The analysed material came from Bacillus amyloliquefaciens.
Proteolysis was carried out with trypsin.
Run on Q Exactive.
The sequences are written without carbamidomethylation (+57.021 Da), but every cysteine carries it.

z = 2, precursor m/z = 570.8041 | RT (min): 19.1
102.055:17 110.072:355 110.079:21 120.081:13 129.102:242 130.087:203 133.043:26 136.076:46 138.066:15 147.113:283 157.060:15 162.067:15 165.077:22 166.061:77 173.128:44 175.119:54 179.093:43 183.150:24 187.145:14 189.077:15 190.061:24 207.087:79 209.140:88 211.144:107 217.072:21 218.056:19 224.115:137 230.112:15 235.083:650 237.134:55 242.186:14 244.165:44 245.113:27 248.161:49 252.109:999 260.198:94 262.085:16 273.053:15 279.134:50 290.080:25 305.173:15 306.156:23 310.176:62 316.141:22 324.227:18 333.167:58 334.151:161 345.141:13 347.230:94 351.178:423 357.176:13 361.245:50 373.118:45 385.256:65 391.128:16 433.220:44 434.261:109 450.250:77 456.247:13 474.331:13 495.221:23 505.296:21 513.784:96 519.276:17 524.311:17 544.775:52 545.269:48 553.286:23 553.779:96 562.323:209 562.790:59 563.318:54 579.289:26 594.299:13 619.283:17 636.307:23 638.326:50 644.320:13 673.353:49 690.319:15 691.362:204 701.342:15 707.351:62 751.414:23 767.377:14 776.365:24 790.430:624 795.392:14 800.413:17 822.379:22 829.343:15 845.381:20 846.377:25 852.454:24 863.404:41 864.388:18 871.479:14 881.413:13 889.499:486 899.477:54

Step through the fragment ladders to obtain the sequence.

Precursor (2+) at m/z 570.8041: neutral mass 1139.594 Da.

y series (read from the C-terminus; start 19.018, water plus a proton):
y1 147.113: +128.095 = K
y2 260.198: +113.085 = L/I
y3 347.230: +87.032 = S
y4 434.261: +87.031 = S
y5 505.296: +71.035 = A
y6 562.323: +57.027 = G
y7 691.362: +129.039 = E
y8 790.430: +99.068 = V
y9 889.499: +99.069 = V
How far from the last y ion to MH+? 251.10 = perhaps H + N (order unknown)

b fragments, read from the N-terminus, starting with one proton (1.007):
b2 252.109: +251.102 = perhaps H + N (order unknown)
b3 351.178: +99.069 = V
b4 450.250: +99.072 = V
b5 579.289: +129.039 = E
b6 636.307: +57.018 = G
b7 707.351: +71.044 = A
b9 881.413: +174.062 = tentatively S + S
MH+ - H2O - last b ion: 241.18 = perhaps K + L/I (order unknown)

These singly charged ions give only part of the sequence: [251.102 Da]VVEGASSLK. I and L are not distinguished.

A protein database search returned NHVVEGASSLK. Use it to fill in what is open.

The gap of 251.102 is NH, calculated 251.102.
Its calculated mass is 1139.593 Da, and the precursor gives 1139.594.

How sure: confident, 99%
Marked peaks: 147.113 [y1], 260.198 [y2], 347.230 [y3], 434.261 [y4], 505.296 [y5], 562.323 [y6], 691.362 [y7], 790.430 [y8], 889.499 [y9], 513.784 [y10^2], 252.109 [b2], 351.178 [b3], 450.250 [b4], 579.289 [b5], 636.307 [b6], 707.351 [b7], 881.413 [b9], 129.102 [y1-H2O], 130.087 [y1-NH3], 242.186 [y2-H2O], 673.353 [y7-H2O], 235.083 [b2-NH3], 333.167 [b3-H2O], 334.151 [b3-NH3], 433.220 [b4-NH3], 619.283 [b6-NH3], 690.319 [b7-NH3], 776.365 [b8-H2O], 863.404 [b9-H2O], 864.388 [b9-NH3], 224.115 [a2], 209.140 [int HV-CO], 237.134 [int HV], 345.141 [int EGAS], 357.176 [int VEGA], 102.055 [E immonium], 110.072 [H immonium]